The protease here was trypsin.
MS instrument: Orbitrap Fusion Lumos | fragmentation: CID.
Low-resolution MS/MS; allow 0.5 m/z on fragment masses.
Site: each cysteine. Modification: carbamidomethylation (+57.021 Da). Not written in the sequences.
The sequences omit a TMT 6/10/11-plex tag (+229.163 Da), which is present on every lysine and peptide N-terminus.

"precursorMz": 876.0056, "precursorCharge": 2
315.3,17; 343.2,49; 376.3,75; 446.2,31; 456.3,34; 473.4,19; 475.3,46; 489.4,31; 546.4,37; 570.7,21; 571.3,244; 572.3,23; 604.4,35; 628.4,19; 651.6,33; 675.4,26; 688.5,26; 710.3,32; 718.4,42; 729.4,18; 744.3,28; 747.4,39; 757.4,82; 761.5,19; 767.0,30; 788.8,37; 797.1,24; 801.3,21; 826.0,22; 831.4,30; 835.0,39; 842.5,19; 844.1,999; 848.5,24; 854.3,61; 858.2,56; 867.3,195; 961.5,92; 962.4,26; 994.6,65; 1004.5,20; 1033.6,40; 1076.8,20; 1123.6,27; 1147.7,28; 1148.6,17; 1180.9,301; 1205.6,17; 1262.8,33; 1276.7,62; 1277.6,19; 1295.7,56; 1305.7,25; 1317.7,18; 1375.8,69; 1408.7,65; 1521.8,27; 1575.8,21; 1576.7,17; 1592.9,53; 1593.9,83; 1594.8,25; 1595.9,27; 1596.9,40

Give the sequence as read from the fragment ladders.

The precursor ion at m/z 876.0056 carries charge 2+, so its neutral mass is 1749.997 Da.

y series, C-terminal end first, starting from the mass of water plus a proton (19.018):
y1 376.3: +357.3 = K(+229.16)
y2 475.3: +99.0 = V
y3 604.4: +129.1 = E
y4 718.4: +114.0 = N
y6 994.6: +276.2 = a gap that fits E + F, or E + M(+15.99), or L/I + Y (order open)
y7 1123.6: +129.0 = E
y8 1180.9: +57.3 = G
y9 1295.7: +114.8 = D
y10 1408.7: +113.0 = L/I
MH+ minus the last y ion: 342.3 = L/I with the terminal +229.16

b-ion series, N-terminus onward, starting at 1.007 (a proton):
b1 343.2: +342.2 = L/I with the terminal +229.16
b2 456.3: +113.1 = L/I
b3 571.3: +115.0 = D
b4 628.4: +57.1 = G
b5 757.4: +129.0 = E
b7 1033.6: +276.2 = a gap that fits E + F, or E + M(+15.99), or L/I + Y (order open)
b8 1147.7: +114.1 = N
b9 1276.7: +129.0 = E
b10 1375.8: +99.1 = V
Last b ion to whole peptide (MH+, less water): 357.2 = K(+229.16)

What the steps support is LLDGE[276.2]NEVK; they leave the rest open. L is written for L/I.

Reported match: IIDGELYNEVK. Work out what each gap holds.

LY accounts for the 276.2 gap (calc. 276.147).
The whole peptide comes to 1749.992 Da, against 1749.997 measured.

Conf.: confident, 99%
Peaks accounted for:
1180.9 → y8
571.3 → b3
867.3 → p-H2O^2
757.4 → b5
376.3 → y1
1375.8 → b10
994.6 → y6
1408.7 → y10
1276.7 → b9
1295.7 → y9
343.2 → b1
475.3 → y2
718.4 → y4
1033.6 → b7
604.4 → y3
456.3 → b2
1147.7 → b8
1123.6 → y7
572.3 → b3 isotope
628.4 → b4
1277.6 → b9 isotope
1148.6 → b8 isotope
315.3 → a1